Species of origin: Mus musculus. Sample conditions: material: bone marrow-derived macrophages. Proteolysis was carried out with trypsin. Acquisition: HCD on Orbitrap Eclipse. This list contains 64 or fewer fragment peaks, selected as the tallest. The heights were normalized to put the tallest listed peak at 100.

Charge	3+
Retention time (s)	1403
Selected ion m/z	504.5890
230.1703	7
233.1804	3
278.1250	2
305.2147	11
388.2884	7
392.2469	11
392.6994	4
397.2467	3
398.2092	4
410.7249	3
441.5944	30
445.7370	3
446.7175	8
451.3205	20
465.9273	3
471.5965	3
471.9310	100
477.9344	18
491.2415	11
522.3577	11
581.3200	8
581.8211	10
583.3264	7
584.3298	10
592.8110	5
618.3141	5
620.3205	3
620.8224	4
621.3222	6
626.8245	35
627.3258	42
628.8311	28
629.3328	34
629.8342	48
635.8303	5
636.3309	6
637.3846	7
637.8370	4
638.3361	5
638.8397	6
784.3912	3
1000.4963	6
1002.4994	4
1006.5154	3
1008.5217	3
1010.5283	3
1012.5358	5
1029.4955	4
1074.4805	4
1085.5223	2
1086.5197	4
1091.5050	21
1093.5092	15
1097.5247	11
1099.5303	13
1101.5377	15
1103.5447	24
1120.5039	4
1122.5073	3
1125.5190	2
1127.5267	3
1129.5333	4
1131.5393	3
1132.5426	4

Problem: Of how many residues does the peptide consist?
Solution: A total of 7 residues.

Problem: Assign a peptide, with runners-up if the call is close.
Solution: [TMTpro]-SC[Carbamidomethyl]S[Phospho]RDAK[TMTpro]
How sure: 0.95
Other contenders: none

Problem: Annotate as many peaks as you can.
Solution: {"305.2147": "tag ion", "392.2469": "b1", "397.2467": "y4²⁺", "446.7175": "b5-H3PO4²⁺", "451.3205": "y1", "471.9310": "prec-H3PO4³⁺", "522.3577": "y2", "637.3846": "y3"}